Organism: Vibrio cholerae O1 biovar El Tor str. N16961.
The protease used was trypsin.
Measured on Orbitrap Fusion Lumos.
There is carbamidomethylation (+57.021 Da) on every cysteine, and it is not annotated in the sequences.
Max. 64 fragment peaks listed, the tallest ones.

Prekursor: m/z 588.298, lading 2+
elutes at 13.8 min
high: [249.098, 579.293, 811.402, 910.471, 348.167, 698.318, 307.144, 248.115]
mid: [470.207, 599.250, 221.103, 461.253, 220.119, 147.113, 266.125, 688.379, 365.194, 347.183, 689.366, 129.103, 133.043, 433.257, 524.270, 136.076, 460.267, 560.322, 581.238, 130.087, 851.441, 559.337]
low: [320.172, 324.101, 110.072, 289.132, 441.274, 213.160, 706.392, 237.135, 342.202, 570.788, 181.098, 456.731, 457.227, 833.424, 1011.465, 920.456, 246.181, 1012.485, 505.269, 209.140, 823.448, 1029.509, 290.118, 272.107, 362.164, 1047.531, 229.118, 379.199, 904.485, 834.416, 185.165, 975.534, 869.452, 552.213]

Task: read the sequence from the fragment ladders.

Neutral precursor mass: 1174.581 Da, from m/z 588.298 at charge 2+.

y ladder, read from the C-terminal end, beginning with water plus a proton (19.018):
y1 147.113: +128.095 = K
y2 307.144: +160.031 = C(+57.02)
y3 470.207: +163.063 = Y
y4 599.250: +129.043 = E
y5 698.318: +99.068 = V
y6 811.402: +113.084 = L/I
y7 910.471: +99.069 = V
y8 1047.531: +137.060 = H
Step from the final y ion to the whole peptide (MH+): 128.06 = Q

b series, N-terminal end first, starting from the mass of a proton (1.007):
b2 266.125: +265.118 = possibly H + Q (order not shown)
b3 365.194: +99.069 = V
b? 706.392: +341.198 = a stretch that the mass alone does not identify
b? 869.452: +163.060 = Y
From: last b ion; to: whole peptide (MH+ - H2O); difference: 288.13 = possibly C(+57.02) + K (order not shown)

Peptide match QHVIVEYCK; calc. mass 1174.580 Da. The mass differences alone cannot distinguish L from I.

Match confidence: confident, 99%
Annotated peaks: y(1) (147.113), y(2) (307.144), y(3) (470.207), y(4) (599.250), y(5) (698.318), y(6) (811.402), y(7) (910.471), y(8) (1047.531), y(8)^2 (524.270), b(2) (266.125), b(3) (365.194), b(6) (706.392), b(7) (869.452), y(1)-H2O (129.103), y(1)-NH3 (130.087), y(2)-H2O (289.132), y(2)-NH3 (290.118), y(4)-H2O (581.238), b(2)-H2O (248.115), b(2)-NH3 (249.098), b(3)-H2O (347.183), b(3)-NH3 (348.167), b(4)-H2O (460.267), b(4)-NH3 (461.253), b(5)-H2O (559.337), b(5)-NH3 (560.322), b(6)-H2O (688.379), b(6)-NH3 (689.366), b(7)-H2O (851.441), b(8)-H2O (1011.465), prec-H2O^2 (579.293), internal-VI-CO (185.165), internal-HV-CO (209.140), internal-VI (213.160), internal-VE (229.118), internal-HV (237.135), internal-YC (324.101), internal-IVE (342.202), internal-VIVE (441.274), internal-IVEY (505.269), internal-VEYC (552.213), Imm-H (110.072), Imm-C(cam) (133.043), Imm-Y (136.076)